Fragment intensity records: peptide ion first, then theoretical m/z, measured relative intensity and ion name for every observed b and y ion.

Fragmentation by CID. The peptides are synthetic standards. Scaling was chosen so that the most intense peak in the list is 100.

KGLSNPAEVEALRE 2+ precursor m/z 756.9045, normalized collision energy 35
299.208 2 b3
304.162 2 y2
386.240 3 b4
399.211 1 b8^2+
417.246 2 y3
423.222 1 y7^2+
488.283 14 y4
500.283 7 b5
507.267 3 y9^2+
513.267 1 b10^2+
548.785 1 b11^2+
564.288 1 y10^2+
597.336 2 b6
605.327 1 b12^2+
607.804 1 y11^2+
617.325 12 y5
664.346 1 y12^2+
668.373 4 b7
683.378 35 b13^2+
692.857 9 y13^2+
716.394 23 y6
797.415 8 b8
845.436 10 y7
896.484 5 b9
916.473 9 y8
1013.526 100 y9
1025.526 9 b10
1096.563 3 b11
1127.569 16 y10
1209.647 3 b12
1214.601 16 y11
1327.685 4 y12
1365.749 1 b13
1384.707 15 y13

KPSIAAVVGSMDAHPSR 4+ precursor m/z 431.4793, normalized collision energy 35
157.097 1 b3^2+
166.092 1 y4^3+
175.119 3 y1
180.106 1 y3^2+
226.155 1 b2
228.114 4 y6^3+
249.158 1 b5^2+
262.151 2 y2
284.154 6 y5^2+
313.187 1 b3
334.211 36 b7^2+
341.667 5 y6^2+
352.835 85 y10^3+
359.204 3 y3
383.745 100 b8^2+
407.187 12 y7^2+
409.536 5 y12^3+
412.255 21 b9^2+
426.271 1 b4
450.703 46 y8^2+
455.771 4 b10^2+
470.910 15 y14^3+
496.263 1 y4
497.308 5 b5
521.292 8 b11^2+
528.748 59 y10^2+
532.272 2 y16^3+
567.300 2 y5
568.345 36 b6
578.282 9 y11^2+
578.805 9 b12^2+
613.801 2 y12^2+
614.324 1 b13^2+
649.320 1 y13^2+
667.414 69 b7
682.327 1 y6
731.380 1 b15^2+
749.378 1 y15^2+
766.482 3 b8
813.367 1 y7
823.504 1 b9
910.536 1 b10

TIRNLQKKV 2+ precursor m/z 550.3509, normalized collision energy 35
215.139 1 b2
243.145 1 b4^2+
246.181 16 y2
308.213 1 y5^2+
363.716 1 b6^2+
371.240 4 b3
374.276 6 y3
427.764 5 b7^2+
443.285 2 y7^2+
485.283 4 b4
491.811 100 b8^2+
499.827 2 y8^2+
502.335 2 y4
598.367 5 b5
615.419 1 y5
726.426 27 b6
729.462 2 y6
854.521 68 b7
885.563 1 y7

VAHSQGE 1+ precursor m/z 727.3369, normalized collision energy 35
308.172 29 b3
333.140 3 y3
395.204 22 b4
420.173 7 y4
523.262 70 b5
557.231 100 y5
580.284 40 b6
628.269 9 y6

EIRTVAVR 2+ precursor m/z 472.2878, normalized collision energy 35
175.119 8 y1
222.650 1 y4^2+
243.134 1 b2
250.645 1 b4^2+
273.174 1 y5^2+
274.187 2 y2
300.179 1 b5^2+
345.224 5 y3
351.224 1 y6^2+
385.232 1 b7^2+
399.235 4 b3
407.767 100 y7^2+
444.293 6 y4
500.283 1 b4
545.341 8 y5
599.351 1 b5
670.388 4 b6
701.442 1 y6
769.457 12 b7
814.526 1 y7

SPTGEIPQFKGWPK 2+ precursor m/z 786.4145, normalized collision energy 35
244.166 6 y2
286.140 1 b3
343.161 1 b4
430.245 2 y3
445.748 1 y7^2+
472.204 13 b5
487.266 7 y4
494.274 5 y8^2+
543.285 1 b10^2+
550.816 4 y9^2+
571.796 1 b11^2+
585.288 19 b6
615.338 5 y10^2+
615.361 5 y5
643.848 12 y11^2+
664.835 3 b12^2+
682.341 1 b7
694.372 13 y12^2+
713.362 6 b13^2+
762.430 5 y6
810.399 1 b8
890.488 2 y7
957.468 3 b9
987.541 100 y8
1085.563 4 b10
1100.625 17 y9
1142.584 3 b11
1229.668 3 y10
1286.689 7 y11
1328.663 25 b12
1387.737 4 y12
1425.716 2 b13

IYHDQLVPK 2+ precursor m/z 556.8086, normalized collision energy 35
228.663 1 y4^2+
244.166 37 y2
265.124 1 b4^2+
277.155 3 b2
292.692 1 y5^2+
329.153 1 b5^2+
343.234 4 y3
350.205 1 y6^2+
414.214 10 b3
418.735 100 y7^2+
435.229 1 b7^2+
456.318 2 y4
483.756 1 b8^2+
500.267 24 y8^2+
529.241 7 b4
584.377 7 y5
657.299 2 b5
699.404 19 y6
770.383 10 b6
836.462 26 y7
869.452 63 b7
966.504 1 b8
999.526 2 y8

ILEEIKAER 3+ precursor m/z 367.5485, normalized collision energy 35
175.119 12 y1
188.103 1 y3^2+
227.175 71 b2
252.150 5 y4^2+
304.162 3 y2
308.692 100 y5^2+
356.218 5 b3
373.214 7 y6^2+
375.199 15 y3
399.242 1 b7^2+
437.735 9 y7^2+
485.261 18 b4
503.294 5 y4
598.345 2 b5
616.378 5 y5
726.440 1 b6
745.420 1 y6
797.477 1 b7
874.463 1 y7

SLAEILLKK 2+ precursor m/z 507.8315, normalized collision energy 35
147.113 3 y1
201.123 28 b2
251.192 1 y4^2+
272.160 10 b3
275.208 7 y2
372.255 2 y6^2+
388.292 11 y3
401.203 11 b4
407.773 63 y7^2+
434.779 1 b8^2+
464.315 14 y8^2+
501.376 17 y4
514.287 3 b5
614.460 28 y5
627.371 11 b6
740.455 9 b7
743.503 31 y6
814.540 100 y7
868.550 2 b8
927.624 1 y8